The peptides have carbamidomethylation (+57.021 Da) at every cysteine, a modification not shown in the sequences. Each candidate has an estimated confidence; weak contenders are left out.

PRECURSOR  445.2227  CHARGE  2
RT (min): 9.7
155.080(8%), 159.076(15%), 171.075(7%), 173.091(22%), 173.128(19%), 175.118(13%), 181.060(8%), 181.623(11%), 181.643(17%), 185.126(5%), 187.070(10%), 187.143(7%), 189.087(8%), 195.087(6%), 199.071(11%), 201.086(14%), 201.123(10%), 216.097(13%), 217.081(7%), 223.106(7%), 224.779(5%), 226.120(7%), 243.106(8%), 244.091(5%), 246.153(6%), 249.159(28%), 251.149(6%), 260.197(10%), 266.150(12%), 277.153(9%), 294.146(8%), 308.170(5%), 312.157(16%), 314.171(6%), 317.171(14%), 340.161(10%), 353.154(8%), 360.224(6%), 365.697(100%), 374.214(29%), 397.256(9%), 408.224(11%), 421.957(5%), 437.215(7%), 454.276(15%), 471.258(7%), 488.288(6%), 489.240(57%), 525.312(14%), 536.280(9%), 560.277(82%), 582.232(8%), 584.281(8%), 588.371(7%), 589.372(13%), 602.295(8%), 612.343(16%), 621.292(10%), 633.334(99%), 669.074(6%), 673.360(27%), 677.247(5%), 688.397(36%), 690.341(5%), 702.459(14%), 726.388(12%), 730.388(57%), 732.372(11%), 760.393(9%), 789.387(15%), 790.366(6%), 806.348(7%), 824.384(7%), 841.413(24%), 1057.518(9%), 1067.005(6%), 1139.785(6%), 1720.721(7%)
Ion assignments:
y1	175.12
y2	246.15
y3	374.21
y4	489.24
y5	560.28
y6	673.36
y7	760.39
b2	217.08
b2-H2O	199.07
b3-H2O	312.16
a2	189.09
Call: ESLADQAR (99%)
Formula: C35H60N12O15
Monoisotopic mass: 888.4301 Da
Error: +0.8 ppm
Matched intensity: 22%
Backbone bonds with an ion: 7 of 7
From protein: 12 kDa heat shock protein (HSP12, P22943)
Protein's organism: Saccharomyces cerevisiae
Termini: one end was not made by the enzyme

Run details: The origin of the sample is Saccharomyces cerevisiae. Recorded for this sample: strain: BY4741; material: isolated vacuoles; genotype: wild type; time: stationary phase. Cleavage enzyme: trypsin. Spectra from Orbitrap Eclipse, fragmentation method HCD.